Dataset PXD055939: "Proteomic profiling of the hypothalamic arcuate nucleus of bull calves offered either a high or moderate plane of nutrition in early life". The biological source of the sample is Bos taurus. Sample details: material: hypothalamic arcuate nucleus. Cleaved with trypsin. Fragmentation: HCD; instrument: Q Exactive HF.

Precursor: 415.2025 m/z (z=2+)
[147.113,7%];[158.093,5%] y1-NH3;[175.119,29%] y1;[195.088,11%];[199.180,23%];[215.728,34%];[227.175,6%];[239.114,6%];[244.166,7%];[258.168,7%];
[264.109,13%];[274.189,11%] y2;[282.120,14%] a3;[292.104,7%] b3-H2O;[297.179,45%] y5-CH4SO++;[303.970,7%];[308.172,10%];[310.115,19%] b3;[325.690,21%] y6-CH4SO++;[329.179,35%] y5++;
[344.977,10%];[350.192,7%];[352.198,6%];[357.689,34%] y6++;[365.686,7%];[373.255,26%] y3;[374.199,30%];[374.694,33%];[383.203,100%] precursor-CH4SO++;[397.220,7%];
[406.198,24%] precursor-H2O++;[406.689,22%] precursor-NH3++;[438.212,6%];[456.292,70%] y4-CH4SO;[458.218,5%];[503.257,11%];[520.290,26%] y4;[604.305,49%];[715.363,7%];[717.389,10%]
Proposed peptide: DGHM[Oxidation]VVR
Confidence in the match: secure
Mods: oxidation on M4; Precursor mass error: -0.9 ppm; Share of listed intensity explained: 60%; Backbone bonds with an ion: 6 of 6; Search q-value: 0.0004; Organism: Bos taurus; Precursor neutral mass: 828.390 Da; Specificity: one end was not made by the enzyme; Stretches of unproven order: none